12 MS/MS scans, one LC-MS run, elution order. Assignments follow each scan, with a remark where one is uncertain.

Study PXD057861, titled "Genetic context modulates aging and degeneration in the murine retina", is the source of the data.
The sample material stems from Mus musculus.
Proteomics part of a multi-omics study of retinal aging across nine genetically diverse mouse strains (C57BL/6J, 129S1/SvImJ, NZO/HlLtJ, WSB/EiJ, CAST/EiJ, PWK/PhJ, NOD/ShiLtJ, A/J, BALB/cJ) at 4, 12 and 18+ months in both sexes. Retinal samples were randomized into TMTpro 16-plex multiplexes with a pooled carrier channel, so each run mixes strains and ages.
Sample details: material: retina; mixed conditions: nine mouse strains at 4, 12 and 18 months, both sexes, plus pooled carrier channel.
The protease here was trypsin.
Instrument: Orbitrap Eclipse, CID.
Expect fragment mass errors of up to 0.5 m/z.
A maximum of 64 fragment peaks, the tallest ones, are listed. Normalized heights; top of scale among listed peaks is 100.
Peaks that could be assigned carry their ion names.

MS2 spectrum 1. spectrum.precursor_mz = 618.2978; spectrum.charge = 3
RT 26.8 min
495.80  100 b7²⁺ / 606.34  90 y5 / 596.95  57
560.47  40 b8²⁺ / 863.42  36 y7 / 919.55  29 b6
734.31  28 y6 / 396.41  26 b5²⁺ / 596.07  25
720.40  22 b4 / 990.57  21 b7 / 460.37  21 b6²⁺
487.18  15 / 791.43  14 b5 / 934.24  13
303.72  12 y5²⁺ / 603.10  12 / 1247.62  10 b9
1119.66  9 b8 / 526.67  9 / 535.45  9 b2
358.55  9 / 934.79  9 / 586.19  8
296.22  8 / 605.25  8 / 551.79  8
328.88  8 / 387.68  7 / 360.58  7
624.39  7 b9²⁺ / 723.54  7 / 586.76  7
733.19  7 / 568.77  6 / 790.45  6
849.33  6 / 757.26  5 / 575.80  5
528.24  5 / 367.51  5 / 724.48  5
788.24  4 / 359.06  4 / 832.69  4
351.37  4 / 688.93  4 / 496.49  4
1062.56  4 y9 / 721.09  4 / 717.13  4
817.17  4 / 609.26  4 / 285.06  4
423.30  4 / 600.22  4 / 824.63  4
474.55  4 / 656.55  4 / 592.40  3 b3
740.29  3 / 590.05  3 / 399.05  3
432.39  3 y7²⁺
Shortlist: {"[TMTpro]-TEGQAQAEQPSC[Carbamidomethyl]SR": "99%"}

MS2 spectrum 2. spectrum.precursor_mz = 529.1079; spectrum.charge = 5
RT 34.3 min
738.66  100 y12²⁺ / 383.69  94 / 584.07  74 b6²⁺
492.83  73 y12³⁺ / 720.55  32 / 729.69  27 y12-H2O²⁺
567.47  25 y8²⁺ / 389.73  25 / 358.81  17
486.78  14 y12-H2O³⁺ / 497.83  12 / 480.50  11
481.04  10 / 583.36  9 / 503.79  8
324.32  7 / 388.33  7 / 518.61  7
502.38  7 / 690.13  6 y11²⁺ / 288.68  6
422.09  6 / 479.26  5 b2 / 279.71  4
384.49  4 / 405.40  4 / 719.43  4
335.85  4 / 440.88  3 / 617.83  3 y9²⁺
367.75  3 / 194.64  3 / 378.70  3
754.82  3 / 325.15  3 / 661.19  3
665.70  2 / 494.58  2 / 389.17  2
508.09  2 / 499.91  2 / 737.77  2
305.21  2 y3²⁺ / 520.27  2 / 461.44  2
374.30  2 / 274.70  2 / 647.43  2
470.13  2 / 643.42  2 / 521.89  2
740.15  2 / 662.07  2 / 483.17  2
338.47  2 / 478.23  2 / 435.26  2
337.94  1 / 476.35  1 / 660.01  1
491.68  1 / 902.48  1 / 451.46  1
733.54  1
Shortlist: {"[TMTpro]-SSPASK[TMTpro]PGSTPSRPSSAK[TMTpro]": "99%"}

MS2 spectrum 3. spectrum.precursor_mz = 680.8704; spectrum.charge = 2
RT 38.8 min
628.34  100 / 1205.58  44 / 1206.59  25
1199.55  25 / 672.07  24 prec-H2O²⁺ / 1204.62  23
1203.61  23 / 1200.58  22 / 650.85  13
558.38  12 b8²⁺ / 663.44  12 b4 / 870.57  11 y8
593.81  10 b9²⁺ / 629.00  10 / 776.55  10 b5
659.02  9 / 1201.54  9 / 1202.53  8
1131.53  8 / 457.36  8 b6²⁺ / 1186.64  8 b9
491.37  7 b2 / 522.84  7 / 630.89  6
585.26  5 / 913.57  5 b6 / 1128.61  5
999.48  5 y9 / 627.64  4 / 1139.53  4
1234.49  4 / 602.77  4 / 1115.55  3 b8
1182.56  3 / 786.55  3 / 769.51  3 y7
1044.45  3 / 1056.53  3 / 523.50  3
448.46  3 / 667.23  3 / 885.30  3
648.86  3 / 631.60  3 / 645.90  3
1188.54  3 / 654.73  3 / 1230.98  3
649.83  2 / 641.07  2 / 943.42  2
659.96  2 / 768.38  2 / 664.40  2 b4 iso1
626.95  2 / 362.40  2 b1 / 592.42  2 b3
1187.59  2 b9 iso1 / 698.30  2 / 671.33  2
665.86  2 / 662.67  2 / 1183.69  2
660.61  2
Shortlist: {"[TMTpro]-GETALHMAAR": "99%"}

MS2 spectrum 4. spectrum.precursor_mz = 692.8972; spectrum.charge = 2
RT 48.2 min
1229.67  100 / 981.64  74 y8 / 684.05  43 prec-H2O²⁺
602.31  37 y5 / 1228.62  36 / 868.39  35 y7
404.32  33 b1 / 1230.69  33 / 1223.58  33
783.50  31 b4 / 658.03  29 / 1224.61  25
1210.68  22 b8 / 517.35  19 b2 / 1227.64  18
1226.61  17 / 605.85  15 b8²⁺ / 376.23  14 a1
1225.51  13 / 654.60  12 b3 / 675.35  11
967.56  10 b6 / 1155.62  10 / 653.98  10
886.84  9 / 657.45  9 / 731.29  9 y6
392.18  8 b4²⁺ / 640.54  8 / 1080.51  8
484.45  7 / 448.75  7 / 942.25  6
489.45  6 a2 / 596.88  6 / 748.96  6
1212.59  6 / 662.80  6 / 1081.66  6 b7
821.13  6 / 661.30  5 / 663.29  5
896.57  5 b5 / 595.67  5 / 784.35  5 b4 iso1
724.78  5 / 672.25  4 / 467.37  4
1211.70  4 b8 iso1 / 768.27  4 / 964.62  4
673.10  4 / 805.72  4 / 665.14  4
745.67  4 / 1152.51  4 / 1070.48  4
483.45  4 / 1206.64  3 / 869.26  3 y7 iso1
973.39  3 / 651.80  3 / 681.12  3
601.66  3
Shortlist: {"[TMTpro]-VIHELANER": "99%"}

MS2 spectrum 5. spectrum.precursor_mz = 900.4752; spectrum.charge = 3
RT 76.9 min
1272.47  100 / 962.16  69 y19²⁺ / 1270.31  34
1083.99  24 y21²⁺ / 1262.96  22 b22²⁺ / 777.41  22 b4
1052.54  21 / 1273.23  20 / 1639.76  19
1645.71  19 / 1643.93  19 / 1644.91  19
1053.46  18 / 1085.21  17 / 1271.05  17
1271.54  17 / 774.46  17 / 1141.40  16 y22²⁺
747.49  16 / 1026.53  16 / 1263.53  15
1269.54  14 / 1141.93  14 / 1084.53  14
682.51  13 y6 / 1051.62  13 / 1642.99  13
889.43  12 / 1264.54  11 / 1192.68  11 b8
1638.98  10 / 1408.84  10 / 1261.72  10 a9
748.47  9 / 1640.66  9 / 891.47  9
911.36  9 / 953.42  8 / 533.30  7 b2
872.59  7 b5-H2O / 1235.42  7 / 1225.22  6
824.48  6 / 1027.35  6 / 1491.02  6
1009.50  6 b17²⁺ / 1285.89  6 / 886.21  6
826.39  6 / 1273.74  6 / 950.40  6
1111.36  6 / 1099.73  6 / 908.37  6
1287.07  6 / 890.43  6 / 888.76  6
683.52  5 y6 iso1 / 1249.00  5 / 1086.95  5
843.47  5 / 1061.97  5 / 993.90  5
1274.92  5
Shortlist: {"[TMTpro]-LDEDLC[Carbamidomethyl]AAPANGGSVSRPPVTLR": "90%"}

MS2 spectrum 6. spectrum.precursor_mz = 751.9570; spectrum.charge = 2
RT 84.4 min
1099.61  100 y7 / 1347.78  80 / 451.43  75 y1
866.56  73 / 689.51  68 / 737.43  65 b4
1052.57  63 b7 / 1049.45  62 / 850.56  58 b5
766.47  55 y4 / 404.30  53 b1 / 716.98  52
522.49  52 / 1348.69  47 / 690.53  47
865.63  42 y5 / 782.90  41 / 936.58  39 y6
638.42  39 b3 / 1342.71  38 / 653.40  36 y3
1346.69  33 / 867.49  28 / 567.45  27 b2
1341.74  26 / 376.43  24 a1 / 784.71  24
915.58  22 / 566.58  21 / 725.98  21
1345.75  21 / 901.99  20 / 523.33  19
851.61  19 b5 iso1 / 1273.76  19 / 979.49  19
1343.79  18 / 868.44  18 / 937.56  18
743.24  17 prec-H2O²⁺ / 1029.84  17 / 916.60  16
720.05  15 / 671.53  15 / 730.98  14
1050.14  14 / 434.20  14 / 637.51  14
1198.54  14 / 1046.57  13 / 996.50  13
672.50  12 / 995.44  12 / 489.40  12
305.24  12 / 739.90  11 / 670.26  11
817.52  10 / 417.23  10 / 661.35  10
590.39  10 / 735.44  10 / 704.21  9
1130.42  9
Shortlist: {"[TMTpro]-VYAVLSDK[TMTpro]": "99%"}

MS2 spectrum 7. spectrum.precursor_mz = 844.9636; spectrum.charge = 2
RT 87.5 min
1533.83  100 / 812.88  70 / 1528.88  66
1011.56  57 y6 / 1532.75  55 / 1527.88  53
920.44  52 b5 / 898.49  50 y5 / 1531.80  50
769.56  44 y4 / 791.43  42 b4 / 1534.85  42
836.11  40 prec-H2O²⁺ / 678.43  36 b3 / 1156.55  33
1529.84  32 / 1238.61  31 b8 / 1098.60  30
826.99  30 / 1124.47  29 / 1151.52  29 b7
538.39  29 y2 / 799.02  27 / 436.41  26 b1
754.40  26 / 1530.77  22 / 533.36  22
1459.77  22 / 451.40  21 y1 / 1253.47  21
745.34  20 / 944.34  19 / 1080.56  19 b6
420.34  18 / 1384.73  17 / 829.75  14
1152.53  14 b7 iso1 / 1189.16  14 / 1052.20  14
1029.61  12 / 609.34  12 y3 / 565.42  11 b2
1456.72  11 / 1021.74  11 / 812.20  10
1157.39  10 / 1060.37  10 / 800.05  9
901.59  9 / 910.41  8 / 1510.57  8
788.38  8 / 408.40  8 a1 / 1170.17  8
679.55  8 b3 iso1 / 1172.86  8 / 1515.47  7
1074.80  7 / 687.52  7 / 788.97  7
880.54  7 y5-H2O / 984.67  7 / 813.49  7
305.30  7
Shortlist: {"[TMTpro]-MELLEC[Carbamidomethyl]ASK[TMTpro]": "99%"}

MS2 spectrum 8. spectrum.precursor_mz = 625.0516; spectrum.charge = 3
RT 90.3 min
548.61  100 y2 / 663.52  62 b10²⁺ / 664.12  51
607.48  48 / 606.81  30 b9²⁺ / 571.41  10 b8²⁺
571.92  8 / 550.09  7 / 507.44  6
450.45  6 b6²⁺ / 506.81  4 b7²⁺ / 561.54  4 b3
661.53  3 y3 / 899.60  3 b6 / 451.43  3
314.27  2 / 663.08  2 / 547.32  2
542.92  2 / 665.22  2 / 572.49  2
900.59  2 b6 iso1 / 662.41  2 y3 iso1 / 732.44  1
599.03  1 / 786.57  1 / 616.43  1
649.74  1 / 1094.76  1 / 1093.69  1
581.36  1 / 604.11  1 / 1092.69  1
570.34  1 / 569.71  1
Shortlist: {"[TMTpro]-GAQPQILEAIPK[TMTpro]": "99%"}

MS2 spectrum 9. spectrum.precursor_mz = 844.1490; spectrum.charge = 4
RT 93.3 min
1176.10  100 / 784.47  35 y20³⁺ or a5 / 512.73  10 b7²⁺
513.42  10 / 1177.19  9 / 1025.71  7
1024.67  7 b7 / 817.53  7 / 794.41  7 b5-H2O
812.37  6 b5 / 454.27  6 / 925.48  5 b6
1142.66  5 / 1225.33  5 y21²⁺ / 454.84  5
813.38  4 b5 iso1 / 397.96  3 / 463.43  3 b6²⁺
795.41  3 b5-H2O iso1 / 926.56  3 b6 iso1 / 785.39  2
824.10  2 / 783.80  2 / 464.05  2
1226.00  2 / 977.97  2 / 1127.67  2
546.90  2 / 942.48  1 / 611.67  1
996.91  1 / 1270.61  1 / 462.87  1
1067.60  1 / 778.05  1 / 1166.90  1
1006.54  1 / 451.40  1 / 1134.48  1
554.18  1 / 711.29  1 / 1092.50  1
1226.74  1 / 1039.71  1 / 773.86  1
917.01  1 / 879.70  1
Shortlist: {"[TMTpro]-YDGATIVPGDQGADYQHFIQQC[Carbamidomethyl]TDDVR": "90%"}

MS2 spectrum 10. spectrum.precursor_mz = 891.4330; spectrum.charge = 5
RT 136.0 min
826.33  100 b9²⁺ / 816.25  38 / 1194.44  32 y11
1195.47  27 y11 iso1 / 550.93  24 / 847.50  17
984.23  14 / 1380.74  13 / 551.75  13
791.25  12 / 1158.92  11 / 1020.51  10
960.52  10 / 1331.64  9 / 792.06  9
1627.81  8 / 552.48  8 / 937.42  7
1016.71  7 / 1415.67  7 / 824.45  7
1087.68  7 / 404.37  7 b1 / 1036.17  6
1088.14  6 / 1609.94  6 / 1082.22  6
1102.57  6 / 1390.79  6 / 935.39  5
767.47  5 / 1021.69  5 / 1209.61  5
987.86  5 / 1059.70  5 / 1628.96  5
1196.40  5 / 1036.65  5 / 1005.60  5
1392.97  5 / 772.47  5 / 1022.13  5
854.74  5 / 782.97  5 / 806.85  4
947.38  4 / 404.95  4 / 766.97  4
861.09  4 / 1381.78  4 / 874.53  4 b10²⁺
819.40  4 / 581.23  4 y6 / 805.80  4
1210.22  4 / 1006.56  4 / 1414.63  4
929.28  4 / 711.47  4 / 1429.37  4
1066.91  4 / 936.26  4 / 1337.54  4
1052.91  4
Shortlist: {"[TMTpro]-VPPPVFYNK[TMTpro]PPEIDITC[Carbamidomethyl]WDADPVPEEEEGFEGGD": "60%"}

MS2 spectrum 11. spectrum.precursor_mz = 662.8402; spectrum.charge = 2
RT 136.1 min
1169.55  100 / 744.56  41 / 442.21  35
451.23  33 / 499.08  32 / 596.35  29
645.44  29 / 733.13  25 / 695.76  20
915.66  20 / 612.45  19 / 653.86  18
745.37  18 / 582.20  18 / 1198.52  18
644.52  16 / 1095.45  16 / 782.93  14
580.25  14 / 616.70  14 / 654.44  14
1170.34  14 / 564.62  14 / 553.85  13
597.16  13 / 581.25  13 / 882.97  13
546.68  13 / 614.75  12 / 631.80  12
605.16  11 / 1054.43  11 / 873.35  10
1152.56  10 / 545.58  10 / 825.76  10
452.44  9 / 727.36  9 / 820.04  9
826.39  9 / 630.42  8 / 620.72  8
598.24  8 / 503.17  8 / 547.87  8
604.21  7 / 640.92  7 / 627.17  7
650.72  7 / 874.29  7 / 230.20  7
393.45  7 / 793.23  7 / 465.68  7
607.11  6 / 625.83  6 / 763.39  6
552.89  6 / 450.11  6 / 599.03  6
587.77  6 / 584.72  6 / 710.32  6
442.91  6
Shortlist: not identified

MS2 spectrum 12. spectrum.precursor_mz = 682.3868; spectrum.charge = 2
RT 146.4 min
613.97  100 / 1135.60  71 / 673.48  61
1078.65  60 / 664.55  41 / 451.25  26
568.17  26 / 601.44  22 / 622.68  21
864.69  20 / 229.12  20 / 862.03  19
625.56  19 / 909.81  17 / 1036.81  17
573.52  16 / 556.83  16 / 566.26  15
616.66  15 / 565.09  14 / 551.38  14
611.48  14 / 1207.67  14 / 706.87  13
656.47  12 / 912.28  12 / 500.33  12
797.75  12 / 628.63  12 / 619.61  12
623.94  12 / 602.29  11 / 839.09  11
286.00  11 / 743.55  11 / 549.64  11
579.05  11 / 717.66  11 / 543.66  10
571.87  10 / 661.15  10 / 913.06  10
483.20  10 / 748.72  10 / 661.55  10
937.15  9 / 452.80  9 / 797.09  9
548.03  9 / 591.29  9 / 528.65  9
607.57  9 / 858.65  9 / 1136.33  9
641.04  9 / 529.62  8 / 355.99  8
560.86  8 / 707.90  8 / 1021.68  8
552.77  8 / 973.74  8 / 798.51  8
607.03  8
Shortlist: unassigned